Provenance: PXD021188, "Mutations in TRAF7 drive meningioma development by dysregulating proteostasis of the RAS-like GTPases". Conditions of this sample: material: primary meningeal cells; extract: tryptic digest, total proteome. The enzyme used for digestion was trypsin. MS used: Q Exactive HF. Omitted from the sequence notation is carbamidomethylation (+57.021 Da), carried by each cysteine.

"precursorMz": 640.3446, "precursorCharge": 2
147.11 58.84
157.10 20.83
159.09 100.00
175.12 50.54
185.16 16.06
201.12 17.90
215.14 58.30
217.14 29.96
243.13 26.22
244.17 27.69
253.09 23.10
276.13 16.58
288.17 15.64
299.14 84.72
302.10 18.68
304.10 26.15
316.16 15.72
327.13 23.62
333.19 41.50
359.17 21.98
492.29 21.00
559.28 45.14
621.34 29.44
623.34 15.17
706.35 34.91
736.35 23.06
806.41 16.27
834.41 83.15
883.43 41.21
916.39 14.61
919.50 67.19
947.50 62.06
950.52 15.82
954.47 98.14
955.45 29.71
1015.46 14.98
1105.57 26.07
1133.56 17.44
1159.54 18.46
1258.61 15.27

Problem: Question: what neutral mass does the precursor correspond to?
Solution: 1278.675 Da, which is the difference m/z − 1.00728 multiplied by 2.

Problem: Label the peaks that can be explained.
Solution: y1 +K = 147.11, y2 +W = 333.19, b3 +RSD = 359.17, b5 +SL = 559.28, b6 +F = 706.35, b7 +Q = 834.41, b8 +L = 947.50, y2-NH3 = 316.16, y9-H2O = 1105.57, a8 = 919.50, Imm-W = 159.09

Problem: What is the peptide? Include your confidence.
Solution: RSDSLFQLWK, very strong

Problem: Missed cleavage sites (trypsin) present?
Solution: 1 skipped, after R1.

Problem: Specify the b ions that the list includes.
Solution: b3, b5, b6, b7 and b8.

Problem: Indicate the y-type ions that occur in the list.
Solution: y1 and y2.

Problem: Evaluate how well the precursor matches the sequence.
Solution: Using the theoretical m/z of 640.3433, one obtains an error of +2.0 ppm.